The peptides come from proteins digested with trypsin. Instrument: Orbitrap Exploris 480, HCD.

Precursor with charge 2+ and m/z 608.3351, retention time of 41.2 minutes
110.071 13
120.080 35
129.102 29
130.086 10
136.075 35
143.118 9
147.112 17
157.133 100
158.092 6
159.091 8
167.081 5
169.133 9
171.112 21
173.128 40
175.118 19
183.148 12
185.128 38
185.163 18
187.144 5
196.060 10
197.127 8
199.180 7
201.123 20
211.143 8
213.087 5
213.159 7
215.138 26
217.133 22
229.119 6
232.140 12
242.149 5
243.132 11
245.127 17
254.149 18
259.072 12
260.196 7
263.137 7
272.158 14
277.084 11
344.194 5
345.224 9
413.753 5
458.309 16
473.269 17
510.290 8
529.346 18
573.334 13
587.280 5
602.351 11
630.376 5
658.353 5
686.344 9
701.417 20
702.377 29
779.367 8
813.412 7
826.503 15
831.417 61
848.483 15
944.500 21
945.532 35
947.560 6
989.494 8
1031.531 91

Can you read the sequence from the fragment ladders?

In neutral form, the 2+ precursor at m/z 608.3351 has a mass of 1214.656 Da.

The y ions, taken from the C-terminus, build up from water plus a proton (19.018):
y1 175.118: +156.100 = R
y2 232.140: +57.022 = G
y3 345.224: +113.084 = L/I
y4 458.309: +113.085 = L/I
y5 573.334: +115.025 = D
y6 702.377: +129.043 = E
y7 831.417: +129.040 = E
y8 944.500: +113.083 = L/I
y9 1031.531: +87.031 = S
Between the last y ion and the whole peptide (MH+): 184.13 = a gap, perhaps A + L/I

b ladder from the N-terminus, baseline proton = 1.007:
b2 185.128: +184.121 = a gap, perhaps A + L/I
b3 272.158: +87.030 = S

The steps fix (184.121 Da)SLEEDLLGR, where a mass stands for residues that they leave open. Any L could be I.

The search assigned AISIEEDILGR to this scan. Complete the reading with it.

184.121: AI, 184.121 by calculation
Whole peptide: calculated 1214.651 Da, measured 1214.656.

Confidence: 99%
Assigned peaks: 175.118 is y1 | 232.140 is y2 | 345.224 is y3 | 458.309 is y4 | 573.334 is y5 | 702.377 is y6 | 831.417 is y7 | 944.500 is y8 | 1031.531 is y9 | 185.128 is b2 | 272.158 is b3 | 158.092 is y1-NH3 | 813.412 is y7-H2O | 254.149 is b3-H2O | 157.133 is a2 | 143.118 is LG-CO internal | 171.112 is LG internal | 173.128 is IS-CO internal | 201.123 is IS internal | 215.138 is IE-CO internal | 229.119 is DI internal | 243.132 is IE internal